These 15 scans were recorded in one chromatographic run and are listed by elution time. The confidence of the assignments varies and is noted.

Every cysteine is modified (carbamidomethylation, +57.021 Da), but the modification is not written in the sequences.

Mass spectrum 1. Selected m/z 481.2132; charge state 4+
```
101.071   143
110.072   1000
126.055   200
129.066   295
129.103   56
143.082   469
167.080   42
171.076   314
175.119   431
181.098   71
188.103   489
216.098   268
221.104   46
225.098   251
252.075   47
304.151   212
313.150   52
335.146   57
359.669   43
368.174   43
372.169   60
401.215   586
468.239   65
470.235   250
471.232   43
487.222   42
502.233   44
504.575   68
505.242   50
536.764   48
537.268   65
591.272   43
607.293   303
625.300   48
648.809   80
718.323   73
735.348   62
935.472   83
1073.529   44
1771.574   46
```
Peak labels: y1 +R (175.119), y3 +PE (401.215), b2 +NT (216.098), b3 +P (313.150), y4-98 (470.235), y5-98 (607.293), y5-98^2 (304.151), y6-98 (735.348), y6-98^2 (368.174), y8-98 (935.472), y8-98^2 (468.239), y9-98^2 (536.764), y11-98^2 (648.809), a2 (188.103), internal HS (225.098), immonium Q (101.071), immonium H (110.072), y9-98^2 iso1 (537.268)
Proposed peptide: NTPSQHSHSIQHS(ph)PER [0.99]
PTMs: phosphorylation on S13
Chemical formula: C75H117N28O30P
Mass error: +0.5 ppm
Bond coverage: 4 of 15
Organism: Homo sapiens

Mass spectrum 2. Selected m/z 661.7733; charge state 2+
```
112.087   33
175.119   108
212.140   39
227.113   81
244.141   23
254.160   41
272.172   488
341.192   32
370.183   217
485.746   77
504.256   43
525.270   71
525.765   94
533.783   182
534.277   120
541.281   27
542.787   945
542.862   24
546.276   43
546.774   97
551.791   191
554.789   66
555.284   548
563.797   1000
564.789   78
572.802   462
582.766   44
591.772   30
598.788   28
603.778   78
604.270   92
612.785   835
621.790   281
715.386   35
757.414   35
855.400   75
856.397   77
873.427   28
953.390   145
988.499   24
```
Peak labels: y1 +R (175.119), y2 +P (272.172), y6 (855.400), b2 +SR (244.141), y2-18 (254.160), y3-98 (341.192), y4-98 (504.256), y6-98 (757.414), b2-17 (227.113), b4-98 (370.183), b8-98 (953.390), prec-98^2 (612.785), immonium R-17 (112.087), y6 iso1 (856.397)
Proposed peptide: SRGS(ph)PRYS(ph)PR [0.99]
PTMs: phosphorylation on S4 and phosphorylation on S8
Chemical formula: C48H81N19O21P2
Mass error: -0.7 ppm
Bond coverage: 4 of 9
Organism: Homo sapiens

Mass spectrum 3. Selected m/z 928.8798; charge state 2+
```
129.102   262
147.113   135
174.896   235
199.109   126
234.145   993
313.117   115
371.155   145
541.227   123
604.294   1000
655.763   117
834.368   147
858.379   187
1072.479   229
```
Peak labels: y1 +K (147.113), y2 +S (234.145), y6 (604.294), y1-18 (129.102), internal PT (199.109), internal PTGD (371.155)
Proposed peptide: TS(ph)GETTQTHTEPTGDSK [0.35]; alternatively TSGET(ph)TQTHTEPTGDSK [0.20]; alternatively T(ph)SGETTQTHTEPTGDSK [0.15]; alternatively TSGETT(ph)QTHTEPTGDSK [0.10]
Organism: Homo sapiens

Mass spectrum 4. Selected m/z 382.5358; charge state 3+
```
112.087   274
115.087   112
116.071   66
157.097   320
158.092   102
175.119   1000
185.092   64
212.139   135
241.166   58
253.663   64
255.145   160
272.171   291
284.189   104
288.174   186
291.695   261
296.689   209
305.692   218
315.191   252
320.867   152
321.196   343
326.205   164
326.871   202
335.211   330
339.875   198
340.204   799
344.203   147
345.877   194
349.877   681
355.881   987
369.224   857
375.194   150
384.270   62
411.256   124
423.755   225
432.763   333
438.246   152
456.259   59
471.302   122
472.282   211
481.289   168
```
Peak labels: y1 +R (175.119), y2 +P (272.171), y3 +P (369.224), b2 +SP (185.092), b5^2 +LRR (305.692), y1-17 (158.092), y2-17 (255.145), y4-98 (438.246), b5-18^2 (296.689), b6-98^2 (340.204), a2 (157.097), prec-98^3 (349.877), immonium R-17 (112.087)
Proposed peptide: SPLRRS(ph)PPR [0.85]; alternatively S(ph)PLRRSPPR [0.15]
PTMs: phosphorylation on S6
Chemical formula: C45H81N18O15P
Mass error: -0.9 ppm
Bond coverage: 5 of 8
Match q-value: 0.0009
Organism: Homo sapiens

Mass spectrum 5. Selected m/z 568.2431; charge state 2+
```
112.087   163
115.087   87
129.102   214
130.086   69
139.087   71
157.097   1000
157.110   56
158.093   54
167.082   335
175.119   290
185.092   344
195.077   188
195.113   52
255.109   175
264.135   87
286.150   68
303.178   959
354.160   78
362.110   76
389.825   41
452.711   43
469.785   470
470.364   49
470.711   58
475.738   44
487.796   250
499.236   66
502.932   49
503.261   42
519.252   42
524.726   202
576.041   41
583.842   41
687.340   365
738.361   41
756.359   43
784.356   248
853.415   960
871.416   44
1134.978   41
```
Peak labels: y1 +R (175.119), y2 +Q (303.178), y4 +TD (519.252), y6 +PA (687.340), y9^2 +PPS(ph) (524.726), b2 +SP (185.092), y1-18 (157.110), y1-17 (158.093), y2-17 (286.150), y7-98 (756.359), y8-98 (853.415), y9-98^2 (475.738), b2-18 (167.082), b3-18 (264.135), a2 (157.097), internal PP (195.113), internal PPS(ph) (362.110), immonium R-17 (112.087)
Proposed peptide: SPPS(ph)PATDQR [0.99]
PTMs: phosphorylation on S4
Chemical formula: C43H71N14O20P
Mass error: +0.9 ppm
Bond coverage: 6 of 9
Organism: Homo sapiens

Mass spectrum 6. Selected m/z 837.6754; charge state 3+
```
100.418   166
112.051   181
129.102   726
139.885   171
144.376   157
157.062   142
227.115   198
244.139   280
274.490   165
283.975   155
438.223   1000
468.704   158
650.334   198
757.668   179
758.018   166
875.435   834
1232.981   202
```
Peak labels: y5 (650.334), y7 +PQ (875.435), y7^2 (438.223), b2 +SR (244.139), y1-18 (129.102), b2-17 (227.115)
Proposed peptide: SRPTSEGS(ph)DIES(ph)TEPQKQCSK [0.15]; alternatively SRPTS(ph)EGS(ph)DIESTEPQKQCSK [0.10]; alternatively SRPTS(ph)EGSDIES(ph)TEPQKQCSK [0.10]; alternatively SRPT(ph)SEGS(ph)DIESTEPQKQCSK [0.05]

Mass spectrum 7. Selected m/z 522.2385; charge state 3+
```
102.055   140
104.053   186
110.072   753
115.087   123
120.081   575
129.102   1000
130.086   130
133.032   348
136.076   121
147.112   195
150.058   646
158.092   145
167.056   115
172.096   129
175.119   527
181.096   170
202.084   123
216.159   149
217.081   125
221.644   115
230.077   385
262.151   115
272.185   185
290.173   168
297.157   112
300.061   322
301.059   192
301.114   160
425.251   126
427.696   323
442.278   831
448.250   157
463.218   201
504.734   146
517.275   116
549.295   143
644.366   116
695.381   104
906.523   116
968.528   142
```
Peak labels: y1 +R (175.119), y4 +PGL (442.278), y4^2 (221.644), b2 +ND (230.077), b3 +A (301.114), y1-17 (158.092), y4-17 (425.251), a2 (202.084)
Proposed peptide: NDAPTPGTS(ph)TTPGLR [0.50]; alternatively NDAPT(ph)PGTSTTPGLR [0.20]; alternatively NDAPTPGT(ph)STTPGLR [0.15]
Organism: Homo sapiens

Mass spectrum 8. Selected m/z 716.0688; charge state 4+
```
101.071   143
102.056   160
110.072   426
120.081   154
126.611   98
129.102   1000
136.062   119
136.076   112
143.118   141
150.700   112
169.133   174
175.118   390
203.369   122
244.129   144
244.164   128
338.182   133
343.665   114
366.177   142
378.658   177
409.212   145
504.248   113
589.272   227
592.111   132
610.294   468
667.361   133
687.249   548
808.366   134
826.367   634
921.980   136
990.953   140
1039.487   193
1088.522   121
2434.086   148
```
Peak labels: y1 +R (175.118), y2 +Y (338.182), y5 +NSA (610.294), y7 +SE (826.367), y17^2 (990.953), y18^2 +P (1039.487), b3 +VEH (366.177), b6 +S(ph)PG (687.249), b6-98 (589.272), b7-98^2 (343.665), internal DK (244.129), immonium Q (101.071), immonium E (102.056), immonium H (110.072), immonium Y (136.076)
Proposed peptide: VEHS(ph)PGPPPVDKQCQEGLSENSAYR [0.90]
PTMs: phosphorylation on S4
Chemical formula: C117H182N35O45PS
Mass error: -0.9 ppm
Bond coverage: 8 of 24
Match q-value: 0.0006
Organism: Homo sapiens

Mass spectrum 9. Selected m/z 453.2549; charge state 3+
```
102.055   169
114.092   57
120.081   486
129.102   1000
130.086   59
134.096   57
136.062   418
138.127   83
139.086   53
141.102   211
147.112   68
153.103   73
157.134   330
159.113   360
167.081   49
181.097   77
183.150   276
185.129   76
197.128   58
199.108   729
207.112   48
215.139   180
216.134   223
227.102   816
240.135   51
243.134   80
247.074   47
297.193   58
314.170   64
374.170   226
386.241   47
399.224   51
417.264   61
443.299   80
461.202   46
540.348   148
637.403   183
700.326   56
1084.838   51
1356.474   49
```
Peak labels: y1 +K (147.112), y4 +PAK (443.299), y6 +PP (637.403), b2 +LE (243.134), b3 +A (314.170), b5 +II (540.348), y1-18 (129.102), y1-17 (130.086), y8-98^2 (417.264), a2 (215.139), immonium E (102.055)
Proposed peptide: LEAIIT(ph)PPPAKK [0.90]
PTMs: phosphorylation on T6
Chemical formula: C60H105N14O19P
Mass error: +0.8 ppm
Bond coverage: 6 of 11
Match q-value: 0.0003
Organism: Homo sapiens

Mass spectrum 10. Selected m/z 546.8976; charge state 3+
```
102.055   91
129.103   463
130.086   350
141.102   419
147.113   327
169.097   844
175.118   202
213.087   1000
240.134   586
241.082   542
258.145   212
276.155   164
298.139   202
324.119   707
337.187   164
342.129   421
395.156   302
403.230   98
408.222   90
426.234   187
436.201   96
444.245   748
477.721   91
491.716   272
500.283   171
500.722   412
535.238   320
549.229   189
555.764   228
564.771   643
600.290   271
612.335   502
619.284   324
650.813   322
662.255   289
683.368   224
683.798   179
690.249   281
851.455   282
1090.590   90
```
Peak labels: y1 +K (147.113), y2 +E (276.155), y4 +PA (444.245), y5^2 +A (258.145), y6 +P (612.335), y7 +A (683.368), y9 +PA (851.455), y9^2 (426.234), y12 +PAA (1090.590), y1-18 (129.103), y1-17 (130.086), b7-98 (690.249), internal APA (240.134), internal PAE (298.139), internal PAAP (337.187), internal PAAPA (408.222), immonium E (102.055)
Proposed peptide: S(ph)ET(ph)APAAPAAPAPAEK [0.99]
PTMs: phosphorylation on S1 and phosphorylation on T3
Chemical formula: C64H105N17O29P2
Mass error: -1.8 ppm
Bond coverage: 8 of 15
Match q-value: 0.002
Organism: Homo sapiens

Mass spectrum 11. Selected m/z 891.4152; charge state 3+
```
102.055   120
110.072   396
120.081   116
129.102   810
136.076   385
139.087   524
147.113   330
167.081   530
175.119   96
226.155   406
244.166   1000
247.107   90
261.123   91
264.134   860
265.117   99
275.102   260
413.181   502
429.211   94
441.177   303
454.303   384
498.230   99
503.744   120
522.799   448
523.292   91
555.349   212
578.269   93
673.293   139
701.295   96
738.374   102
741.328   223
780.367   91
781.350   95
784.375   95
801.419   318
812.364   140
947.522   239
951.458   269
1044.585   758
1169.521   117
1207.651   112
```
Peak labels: y1 +K (147.113), y2 +P (244.166), y4 +PL (454.303), y5 +T (555.349), y9 (947.522), y10 +P (1044.585), y10^2 (522.799), y11 +Y (1207.651), y20^3 (738.374), y1-18 (129.102), y2-18 (226.155), b2-18 (275.102), a1 (102.055), a2 (265.117), internal PY (261.123), internal PPYA (429.211), internal PSHQQ (578.269), internal PSHQQY (741.328), immonium H (110.072), immonium Y (136.076)
Proposed peptide: EYS(ph)PPYAPSHQQYPPSHATPLPK [0.50]; alternatively EYSPPYAPS(ph)HQQYPPSHATPLPK [0.25]; alternatively EYSPPY(ph)APSHQQYPPSHATPLPK [0.10]
Organism: Homo sapiens

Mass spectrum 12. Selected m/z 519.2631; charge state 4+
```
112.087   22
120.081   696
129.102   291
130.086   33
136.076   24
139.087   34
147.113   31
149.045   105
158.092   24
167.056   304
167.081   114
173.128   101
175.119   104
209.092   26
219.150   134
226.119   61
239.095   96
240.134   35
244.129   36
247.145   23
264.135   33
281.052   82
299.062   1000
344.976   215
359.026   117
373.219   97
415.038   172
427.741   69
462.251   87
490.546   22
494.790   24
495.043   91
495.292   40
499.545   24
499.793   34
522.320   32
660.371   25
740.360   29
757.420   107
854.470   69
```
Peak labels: y1 +K (147.113), y5 (660.371), y6 +P (757.420), y7 +P (854.470), y7^2 (427.741), b2 +FV (247.145), b6 (740.360), y1-18 (129.102), y1-17 (130.086), y8-98^2 (462.251), a2 (219.150), immonium F (120.081), immonium Y (136.076)
Proposed peptide: FVDKYSISLS(ph)PPEQQKK [0.90]
PTMs: phosphorylation on S10
Chemical formula: C91H145N22O31P
Mass error: +2.4 ppm
Bond coverage: 6 of 16
Organism: Homo sapiens

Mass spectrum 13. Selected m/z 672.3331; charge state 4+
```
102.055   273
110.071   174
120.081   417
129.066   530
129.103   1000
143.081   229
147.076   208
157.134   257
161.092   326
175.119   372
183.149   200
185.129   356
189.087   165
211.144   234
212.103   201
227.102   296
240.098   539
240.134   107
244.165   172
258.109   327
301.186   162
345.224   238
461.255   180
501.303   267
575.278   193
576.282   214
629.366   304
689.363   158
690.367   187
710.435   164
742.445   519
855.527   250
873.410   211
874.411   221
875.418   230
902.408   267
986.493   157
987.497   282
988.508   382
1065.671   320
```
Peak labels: y2 +PK (244.165), y3 +G (301.186), y5 +SL (501.303), y6 +Q (629.366), y7 +L (742.445), y8 +I (855.527), y10 +PL (1065.671), y13^2 +PEK (710.435), b2 +TS (189.087), y1-18 (129.103), b3-98 (258.109), a2 (161.092), immonium E (102.055)
Proposed peptide: TSS(ph)S(ph)ETEEKKPEKPLILQSLGPK [0.40]; alternatively TSS(ph)SET(ph)EEKKPEKPLILQSLGPK [0.30]; alternatively TSSS(ph)ET(ph)EEKKPEKPLILQSLGPK [0.10]

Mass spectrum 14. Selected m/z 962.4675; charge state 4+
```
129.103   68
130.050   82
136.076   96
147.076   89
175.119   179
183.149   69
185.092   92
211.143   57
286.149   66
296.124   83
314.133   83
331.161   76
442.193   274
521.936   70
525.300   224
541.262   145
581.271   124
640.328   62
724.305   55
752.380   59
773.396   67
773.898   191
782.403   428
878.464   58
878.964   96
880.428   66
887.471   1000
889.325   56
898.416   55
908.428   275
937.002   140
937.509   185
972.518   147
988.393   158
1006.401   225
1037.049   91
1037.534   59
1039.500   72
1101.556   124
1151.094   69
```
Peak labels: y1 +R (175.119), y4 +GHR (525.300), y5 +D (640.328), y14^2 (782.403), y14^3 (521.936), y16^2 +PL (887.471), y17^2 +V (937.002), y18^2 +A (972.518), y19^2 +E (1037.049), y20^2 +E (1101.556), y21^2 +V (1151.094), b2 +ER (286.149), b8 (1006.401), b12^2 (724.305), y9-18 (1039.500), y14-18^2 (773.396), y14-17^2 (773.898), y16-18^2 (878.464), y16-17^2 (878.964), b5-98 (581.271), b7-18 (889.325), b8-98 (908.428), b8-18 (988.393), internal PL-28 (183.149), internal PS (185.092), internal PL (211.143), internal PSE-18 (296.124), internal PSE (314.133), internal PSEQ (442.193), internal PSEQV (541.262), y17^2 iso1 (937.509)
Proposed peptide: ERPES(ph)PMVPSEQVVEEAVPLPPQALTTSQDGHRR [0.90]
PTMs: phosphorylation on S5
Chemical formula: C160H261N48O58PS
Mass error: +0.0 ppm
Bond coverage: 13 of 33
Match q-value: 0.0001
Organism: Homo sapiens

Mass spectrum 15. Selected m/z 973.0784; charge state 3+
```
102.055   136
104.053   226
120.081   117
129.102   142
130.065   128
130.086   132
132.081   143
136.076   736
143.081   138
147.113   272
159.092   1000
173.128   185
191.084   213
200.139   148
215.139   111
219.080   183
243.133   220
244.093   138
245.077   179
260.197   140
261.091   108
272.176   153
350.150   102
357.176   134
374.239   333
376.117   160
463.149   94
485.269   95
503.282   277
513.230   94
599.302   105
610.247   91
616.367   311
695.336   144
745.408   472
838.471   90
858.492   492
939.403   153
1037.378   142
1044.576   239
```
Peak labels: y1 +K (147.113), y2 +I (260.197), y3 +N (374.239), y4 +E (503.282), y5 +L (616.367), y6 +E (745.408), y7 +I (858.492), y8 +W (1044.576), y1-18 (129.102), y1-17 (130.086), y4-18 (485.269), b5-98 (513.230), b9-98 (1037.378), a2 (173.128), internal SM-28 (191.084), internal EL-28 (215.139), internal SM (219.080), internal EL (243.133), internal QD (244.093), internal DE (245.077), internal ME (261.091), internal YW (350.150), internal LEN (357.176), internal MED (376.117), internal SMED (463.149), immonium E (102.055), immonium M (104.053), immonium Y (136.076), immonium W (159.092)
Proposed peptide: SIS(ph)QDS(ph)LDELSMEDYWIELENIK [0.25]; alternatively S(ph)ISQDS(ph)LDELSMEDYWIELENIK [0.20]; alternatively SIS(ph)QDSLDELS(ph)MEDYWIELENIK [0.15]; alternatively S(ph)ISQDSLDELS(ph)MEDYWIELENIK [0.10]

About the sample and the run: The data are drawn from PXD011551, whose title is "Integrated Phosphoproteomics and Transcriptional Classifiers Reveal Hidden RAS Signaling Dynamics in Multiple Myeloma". The sample was prepared from Homo sapiens. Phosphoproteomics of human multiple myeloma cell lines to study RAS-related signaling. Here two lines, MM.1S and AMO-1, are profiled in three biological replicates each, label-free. Enzyme used for proteolysis: trypsin. Mass spectrometer Q Exactive Plus, fragmentation HCD.